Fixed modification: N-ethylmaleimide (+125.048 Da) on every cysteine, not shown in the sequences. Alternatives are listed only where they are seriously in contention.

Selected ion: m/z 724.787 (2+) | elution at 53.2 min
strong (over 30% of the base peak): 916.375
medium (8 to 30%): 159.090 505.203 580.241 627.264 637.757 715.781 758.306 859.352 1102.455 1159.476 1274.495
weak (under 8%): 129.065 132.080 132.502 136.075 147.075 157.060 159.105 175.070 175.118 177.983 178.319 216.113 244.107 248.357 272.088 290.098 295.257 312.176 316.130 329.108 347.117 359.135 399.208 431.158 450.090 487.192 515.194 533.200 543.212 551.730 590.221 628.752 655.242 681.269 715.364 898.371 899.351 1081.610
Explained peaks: 175.118: y1, 312.176: y2, 399.208: y3, 627.264: y4, 758.306: y5, 859.352: y6, 916.375: y7, 1102.455: y8, 551.730: y8(2+), 1159.476: y9, 580.241: y9(2+), 1274.495: y10, 637.757: y10(2+), 681.269: y11(2+), 175.070: b2, 290.098: b3, 347.117: b4, 533.200: b5, 590.221: b6, 898.371: y7-H2O, 899.351: y7-NH3, 543.212: y8-NH3(2+), 628.752: y10-H2O(2+), 157.060: b2-H2O, 272.088: b3-H2O, 329.108: b4-H2O, 515.194: b5-H2O, 147.075: a2, 505.203: a5, 715.781: parent-H2O(2+), 216.113: int GW-CO, 244.107: int GW, 359.135: int DGW, 159.090: immonium W
Peptide: SSDGWGTMCSHR
Match probability: 0.99
Explained intensity: 89%
Backbone bonds with an ion: 11 of 11
Observed mass: 1447.559 Da
Order not shown by the fragments: none

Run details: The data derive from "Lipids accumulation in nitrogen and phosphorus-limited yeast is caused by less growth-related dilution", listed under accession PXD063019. Species listed for the study: Yarrowia lipolytica and Rhodotorula toruloides. Recorded for this sample: strain: IFO0880; material: cells; method: label-free data-dependent acquisition, Orbitrap Fusion Lumos. The protease used was trypsin. Fragmentation was carried out by HCD.